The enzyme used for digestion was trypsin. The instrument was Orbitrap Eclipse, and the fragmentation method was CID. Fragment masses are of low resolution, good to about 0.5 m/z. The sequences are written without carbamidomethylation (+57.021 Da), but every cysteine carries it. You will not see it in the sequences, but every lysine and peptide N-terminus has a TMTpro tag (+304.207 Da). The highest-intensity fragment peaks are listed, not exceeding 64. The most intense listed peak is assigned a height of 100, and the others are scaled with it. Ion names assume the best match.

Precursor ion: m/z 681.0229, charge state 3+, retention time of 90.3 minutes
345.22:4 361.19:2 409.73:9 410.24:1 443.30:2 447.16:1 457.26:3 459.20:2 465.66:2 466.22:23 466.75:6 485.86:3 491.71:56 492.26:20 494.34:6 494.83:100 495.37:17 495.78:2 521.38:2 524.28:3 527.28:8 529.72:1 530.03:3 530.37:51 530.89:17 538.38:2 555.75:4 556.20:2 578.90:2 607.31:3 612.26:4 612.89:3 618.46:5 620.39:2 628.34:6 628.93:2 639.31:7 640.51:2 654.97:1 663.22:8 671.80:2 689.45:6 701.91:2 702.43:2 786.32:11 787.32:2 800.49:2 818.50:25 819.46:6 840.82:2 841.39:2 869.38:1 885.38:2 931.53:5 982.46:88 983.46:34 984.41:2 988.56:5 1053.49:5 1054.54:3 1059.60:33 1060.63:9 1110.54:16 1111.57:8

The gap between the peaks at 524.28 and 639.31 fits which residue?
They sit 115.03 apart, and that matches aspartate (D) (residue mass 115.03).

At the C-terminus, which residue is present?
Arginine, i.e. R.

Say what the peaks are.
| m/z | ion |
|---|---|
| 409.73 | b5(2+) |
| 443.30 | y7(2+) |
| 466.22 | b6(2+) |
| 491.71 | y8(2+) |
| 494.83 | b7(2+) |
| 524.28 | y4 |
| 527.28 | y9(2+) |
| 530.37 | b8(2+) |
| 555.75 | y10(2+) |
| 612.26 | y11(2+) |
| 618.46 | b3 |
| 628.34 | b10(2+) |
| 639.31 | y5 |
| 640.51 | y5 M+1 |
| 689.45 | b4 |
| 701.91 | b11(2+) |
| 786.32 | y6 |
| 787.32 | y6 M+1 |
| 800.49 | b5-H2O |
| 818.50 | b5 |
| 819.46 | b5 M+1 |
| 931.53 | b6 |
| 982.46 | y8 |
| 983.46 | y8 M+1 |
| 988.56 | b7 |
| 1053.49 | y9 |
| 1054.54 | y9 M+1 |
| 1059.60 | b8 |
| 1060.63 | b8 M+1 |
| 1110.54 | y10 |
| 1111.57 | y10 M+1 |

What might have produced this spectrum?
AELAELGAPVFDYGER, 99%

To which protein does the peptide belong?
FAD-binding domain-containing protein (KY5_0682c, A0A291Q1T5), residues 84 to 99.

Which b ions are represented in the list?
b3, b4, b5, b6, b7, b8, b10 and b11.

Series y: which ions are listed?
y4, y5, y6, y7, y8, y9, y10 and y11.